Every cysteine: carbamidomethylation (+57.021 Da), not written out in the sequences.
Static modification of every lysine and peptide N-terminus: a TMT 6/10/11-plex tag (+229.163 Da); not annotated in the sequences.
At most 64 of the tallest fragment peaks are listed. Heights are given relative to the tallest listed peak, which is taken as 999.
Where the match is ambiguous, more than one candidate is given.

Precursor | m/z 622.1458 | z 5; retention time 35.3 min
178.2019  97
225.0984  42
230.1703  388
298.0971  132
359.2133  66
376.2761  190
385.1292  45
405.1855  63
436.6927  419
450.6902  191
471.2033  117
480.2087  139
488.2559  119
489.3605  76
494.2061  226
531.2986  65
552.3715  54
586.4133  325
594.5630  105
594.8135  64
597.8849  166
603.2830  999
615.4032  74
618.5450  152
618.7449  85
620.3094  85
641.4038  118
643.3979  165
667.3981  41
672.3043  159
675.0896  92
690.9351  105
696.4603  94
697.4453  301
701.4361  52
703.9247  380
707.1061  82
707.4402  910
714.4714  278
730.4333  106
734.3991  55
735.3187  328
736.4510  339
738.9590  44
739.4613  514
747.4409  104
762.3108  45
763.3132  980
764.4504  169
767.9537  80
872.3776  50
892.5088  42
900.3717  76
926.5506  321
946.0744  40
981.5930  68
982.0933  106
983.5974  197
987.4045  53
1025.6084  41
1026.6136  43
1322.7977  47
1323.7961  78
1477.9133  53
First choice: EEDCHSPTSKPPKPDQPLK
Chance of being right: 99%
Modified residues: only the fixed ones | Molecular formula: C125[13C]16H228N30[15N]4O41S | Calculated mass: 3105.6940 Da | Bond coverage: 15 of 18 | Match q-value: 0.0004 | Source protein: Eukaryotic translation initiation factor 4B (Eif4b, Q8BGD9) | Location: 454-472 | Precursor neutral mass: 3105.693 Da
What each peak is: 225.10 (internal HS) | 230.17 (intact tag) | 298.10 (internal CH) | 359.21 (b1) | 376.28 (y1) | 385.13 (internal CHS) | 450.69 (b5(2+)) | 488.26 (b2) | 489.36 (y2) | 494.21 (b6(2+)) | 552.37 (internal KPP) | 586.41 (y3) | 603.28 (b3) | 618.55 (parent-H2O(5+)) | 618.74 (parent-NH3(5+)) | 641.40 (y11(3+)) | 643.40 (internal PTSK) | 667.40 (internal PKPD) | 675.09 (y12(3+)) | 690.94 (y8(2+)) | 696.46 (y4-H2O) | 697.45 (y4-NH3) | 707.44 (y13(3+)) | 714.47 (y4) | 735.32 (a4) | 736.45 (y14(3+)) | 739.46 (y9(2+)) | 763.31 (b4) | 764.45 (internal PPKPD) | 872.38 (a5) | 892.51 (internal PPKPDQ) | 900.37 (b5) | 926.55 (y6) | 987.40 (b6) | 1477.91 (y9)

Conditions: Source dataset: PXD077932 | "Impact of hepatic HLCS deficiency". Species sampled: Mus musculus. The protease here was trypsin. The fragmentation method was HCD, and the measurements were made on Orbitrap Fusion Lumos.